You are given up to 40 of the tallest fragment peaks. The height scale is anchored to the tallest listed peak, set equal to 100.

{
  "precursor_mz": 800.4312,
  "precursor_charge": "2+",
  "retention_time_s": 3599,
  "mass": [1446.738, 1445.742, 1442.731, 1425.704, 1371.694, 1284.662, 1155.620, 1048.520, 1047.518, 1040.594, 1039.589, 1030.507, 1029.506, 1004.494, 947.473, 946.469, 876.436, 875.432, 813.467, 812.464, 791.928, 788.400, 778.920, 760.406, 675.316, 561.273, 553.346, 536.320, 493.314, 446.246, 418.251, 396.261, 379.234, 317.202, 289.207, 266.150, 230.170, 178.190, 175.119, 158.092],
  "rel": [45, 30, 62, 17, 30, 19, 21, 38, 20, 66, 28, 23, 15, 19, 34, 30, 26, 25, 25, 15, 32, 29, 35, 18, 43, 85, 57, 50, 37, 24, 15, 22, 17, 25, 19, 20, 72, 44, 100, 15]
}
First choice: [TMT6plex]-SEDNLSATPPALR (prob. 0.99)
Modified residues: a TMT 6/10/11-plex tag on the N-terminus | Molecular formula: C65[13C]4H115N18[15N]O24 | Calculated mass: 1598.8467 Da | Precursor mass error: +0.7 ppm | Share of listed intensity explained: 58% | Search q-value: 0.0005 | Observed mass: 1598.848 Da | Order not shown by the fragments: P9-L12
Fragment annotation:
ion	m/z
y1-NH3	158.092
y1	175.119
tag ion	230.170
int PPA	266.150
a1	289.207
b1	317.202
int PPAL	379.234
a2	418.251
b2	446.246
y5-NH3	536.320
y5	553.346
b3	561.273
b4	675.316
a5	760.406
b5	788.400
y8	812.464
b6	875.432
b6+i	876.436
b7	946.469
b7+i	947.473
b8-H2O	1029.506
y10	1039.589
b8	1047.518

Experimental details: Sampled organism(s): Homo sapiens. enzyme=trypsin. Mass spectrometer: Q Exactive. Fragmentation method: HCD.